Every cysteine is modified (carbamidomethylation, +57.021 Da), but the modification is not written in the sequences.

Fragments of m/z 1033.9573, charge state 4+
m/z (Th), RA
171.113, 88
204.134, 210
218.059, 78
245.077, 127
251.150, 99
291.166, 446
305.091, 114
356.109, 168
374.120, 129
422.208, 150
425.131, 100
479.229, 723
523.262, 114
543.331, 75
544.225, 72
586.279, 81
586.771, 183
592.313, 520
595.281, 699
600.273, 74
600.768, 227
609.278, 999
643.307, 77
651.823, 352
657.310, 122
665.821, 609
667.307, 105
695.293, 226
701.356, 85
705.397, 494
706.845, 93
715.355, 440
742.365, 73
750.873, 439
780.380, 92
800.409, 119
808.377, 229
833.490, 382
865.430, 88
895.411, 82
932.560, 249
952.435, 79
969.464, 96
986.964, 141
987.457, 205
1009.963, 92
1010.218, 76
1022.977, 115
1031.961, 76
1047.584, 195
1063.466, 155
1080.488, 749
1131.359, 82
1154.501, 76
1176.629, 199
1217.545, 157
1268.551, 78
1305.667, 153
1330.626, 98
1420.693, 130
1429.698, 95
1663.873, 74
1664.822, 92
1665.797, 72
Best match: CGSGPVHISGQHLVAVEEDAES[Phospho]EDEDEEDVKLLGMSGK, very strong, 99%
Modified residues: phosphorylation on S22; Formula: C167H267N46O70PS2; Cleavages seen: 25 of 37; Protein: Nucleophosmin (Npm1, Q61937); Residues: 104-141; Taxon: Mus musculus; Order not shown by the fragments: C1-G2, G4-H7, E17-D19, A20-E25, G37-K38
Fragment ions: [(171.11, "int(VA)"), (204.13, "y2+"), (218.06, "b2+"), (245.08, "int(ED)"), (251.15, "int(HI)"), (291.17, "y3+"), (305.09, "b3+"), (356.11, "int(EED-H2O)"), (374.12, "int(EED)"), (422.21, "y4+"), (479.23, "y5+"), (592.31, "y6+"), (600.27, "b12-H2O++"), (600.77, "b12-NH3++"), (609.28, "b12++"), (657.31, "b13-NH3++"), (665.82, "b13++"), (695.29, "b7+"), (705.40, "y7+"), (706.85, "b14-NH3++"), (715.36, "b14++"), (742.37, "b15-NH3++"), (750.87, "b15++"), (780.38, "a8+"), (800.41, "b16++"), (808.38, "b8+"), (833.49, "y8+"), (895.41, "b9+"), (932.56, "y9+"), (952.44, "b10+"), (986.96, "b19++"), (987.46, "b19++ M+1"), (1031.96, "y19-H3PO4++"), (1047.58, "y10+"), (1063.47, "b11-NH3+"), (1080.49, "b11+"), (1176.63, "y11+"), (1217.55, "b12+"), (1305.67, "y12+"), (1330.63, "b13+"), (1420.69, "y13+"), (1429.70, "b14+")]

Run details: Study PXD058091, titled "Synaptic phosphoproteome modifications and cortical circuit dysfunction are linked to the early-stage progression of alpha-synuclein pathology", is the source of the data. Sample: Mus musculus. The sample: strain: C57; material: sensorimotor cortex homogenate; treatment: alpha-synuclein preformed fibrils; time: 3 months post-injection; extract: phosphopeptide enrichment (PolyMAC). Proteins were subjected to digestion with trypsin. Fragment spectra were generated by HCD and measured on Orbitrap Fusion Lumos.